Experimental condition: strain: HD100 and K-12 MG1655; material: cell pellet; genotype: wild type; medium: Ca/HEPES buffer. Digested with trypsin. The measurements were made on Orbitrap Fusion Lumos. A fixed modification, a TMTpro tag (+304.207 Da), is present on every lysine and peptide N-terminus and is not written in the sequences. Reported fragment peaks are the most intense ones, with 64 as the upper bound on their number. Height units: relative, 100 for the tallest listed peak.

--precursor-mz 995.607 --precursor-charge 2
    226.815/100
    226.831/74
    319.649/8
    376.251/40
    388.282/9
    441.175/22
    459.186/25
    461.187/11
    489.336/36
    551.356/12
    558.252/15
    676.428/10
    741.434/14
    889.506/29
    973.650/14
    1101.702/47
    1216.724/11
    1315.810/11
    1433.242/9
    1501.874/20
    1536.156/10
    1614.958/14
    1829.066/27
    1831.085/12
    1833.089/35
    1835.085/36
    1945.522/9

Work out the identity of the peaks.
y6 at 973.650 | y7 at 1101.702 | y7 2+ at 551.356 | y8 at 1216.724 | y9 at 1315.810 | y10 at 1501.874 | y11 at 1614.958 | b1 at 376.251 | b2 at 489.336 | b5 at 889.506

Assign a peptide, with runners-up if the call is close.
AIWVDQGPVLKR, 99%